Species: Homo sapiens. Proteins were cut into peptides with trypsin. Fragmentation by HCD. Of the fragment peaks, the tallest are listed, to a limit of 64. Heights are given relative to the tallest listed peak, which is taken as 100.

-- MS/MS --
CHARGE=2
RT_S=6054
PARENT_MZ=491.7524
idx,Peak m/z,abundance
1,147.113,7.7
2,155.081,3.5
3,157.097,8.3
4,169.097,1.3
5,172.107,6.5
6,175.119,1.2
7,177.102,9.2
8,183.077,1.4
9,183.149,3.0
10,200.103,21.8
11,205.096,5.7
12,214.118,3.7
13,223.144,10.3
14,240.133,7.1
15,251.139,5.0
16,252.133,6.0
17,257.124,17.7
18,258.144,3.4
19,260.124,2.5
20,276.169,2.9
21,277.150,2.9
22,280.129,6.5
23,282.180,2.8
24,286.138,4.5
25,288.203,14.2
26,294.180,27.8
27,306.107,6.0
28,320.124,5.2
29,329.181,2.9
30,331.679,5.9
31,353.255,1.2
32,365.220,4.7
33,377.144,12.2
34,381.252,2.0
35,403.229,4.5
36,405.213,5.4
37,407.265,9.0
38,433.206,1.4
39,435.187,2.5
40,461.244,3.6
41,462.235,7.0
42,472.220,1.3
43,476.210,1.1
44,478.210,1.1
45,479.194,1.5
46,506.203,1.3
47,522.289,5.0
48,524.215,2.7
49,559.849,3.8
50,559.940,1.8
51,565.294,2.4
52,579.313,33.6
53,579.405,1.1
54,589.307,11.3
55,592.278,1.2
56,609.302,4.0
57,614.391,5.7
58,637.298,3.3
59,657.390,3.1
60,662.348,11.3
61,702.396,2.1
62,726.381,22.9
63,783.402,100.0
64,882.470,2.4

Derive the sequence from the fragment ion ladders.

In neutral form, the 2+ precursor at m/z 491.7524 has a mass of 981.490 Da.

y-ion series, C-terminus onward, starting at 19.018 (water plus a proton):
y1 147.113: +128.095 = K
y2 294.180: +147.067 = F
y3 407.265: +113.085 = L/I
y4 522.289: +115.024 = D
y5 579.313: +57.024 = G
y6 726.381: +147.068 = F
y7 783.402: +57.021 = G
y8 882.470: +99.068 = V
The last y ion falls 100.03 short of MH+, which corresponds to G with the terminal +43.01

Reading the b ions from the N-terminus, with a proton (1.007) as the start:
b2 200.103: +199.096 = a gap consistent with A + Q
b3 257.124: +57.021 = G

[+43.0058]-GVGFGDIFK matches; calculated mass 981.492 Da. Caveat: nothing in these steps tells L from I.

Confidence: secure, 99%
Peak identities: 147.113 [y1+], 157.097 [internal VG], 172.107 [a2+], 177.102 [internal GF-CO], 200.103 [b2+], 205.096 [internal GF], 257.124 [b3+], 276.169 [y2-H2O+], 286.138 [internal GDI], 294.180 [y2+], 320.124 [internal FGD], 377.144 [internal GFGD], 407.265 [y3+], 433.206 [internal FGDI], 522.289 [y4+], 579.313 [y5+], 726.381 [y6+], 783.402 [y7+], 882.470 [y8+]